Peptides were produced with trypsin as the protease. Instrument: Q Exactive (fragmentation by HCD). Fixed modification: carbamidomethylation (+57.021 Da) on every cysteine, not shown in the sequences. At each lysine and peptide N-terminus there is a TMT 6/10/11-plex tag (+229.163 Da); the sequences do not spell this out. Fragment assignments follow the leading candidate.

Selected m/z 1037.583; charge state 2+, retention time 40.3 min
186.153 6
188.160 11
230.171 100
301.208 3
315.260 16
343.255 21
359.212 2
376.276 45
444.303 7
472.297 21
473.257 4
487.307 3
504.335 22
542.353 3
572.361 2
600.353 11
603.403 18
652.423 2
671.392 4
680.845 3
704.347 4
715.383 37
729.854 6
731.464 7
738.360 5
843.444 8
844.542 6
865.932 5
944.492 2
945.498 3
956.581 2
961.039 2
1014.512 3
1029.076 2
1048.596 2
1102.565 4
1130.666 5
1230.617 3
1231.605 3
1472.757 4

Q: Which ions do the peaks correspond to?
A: {"376.276": "y1 +K", "504.335": "y2 +Q", "603.403": "y3 +V", "731.464": "y4 +Q", "844.542": "y5 +L", "1130.666": "y8 +SAQ", "343.255": "b1 +L", "472.297": "b2 +E", "600.353": "b3 +Q", "715.383": "b4 +D", "843.444": "b5 +Q", "944.492": "b6 +T", "1102.565": "b8 +SA", "1230.617": "b9 +Q", "487.307": "y2-NH3", "671.392": "y10-H2O^2", "315.260": "a1", "444.303": "a2", "572.361": "a3", "1029.076": "prec-NH3^2", "230.171": "cleaved tag", "945.498": "b6+i"}

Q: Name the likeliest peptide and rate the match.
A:
* LEQDQTSAQLQVQK: 99%

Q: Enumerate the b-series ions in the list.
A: b1, b2, b3, b4, b5, b6, b8 and b9.

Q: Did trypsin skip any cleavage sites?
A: Count: 0.

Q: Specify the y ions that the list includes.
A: y1, y2, y3, y4, y5 and y8.

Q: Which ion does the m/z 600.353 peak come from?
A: m/z 600.353 corresponds to b3, i.e. the first 3 residues (LEQ), charge 1+.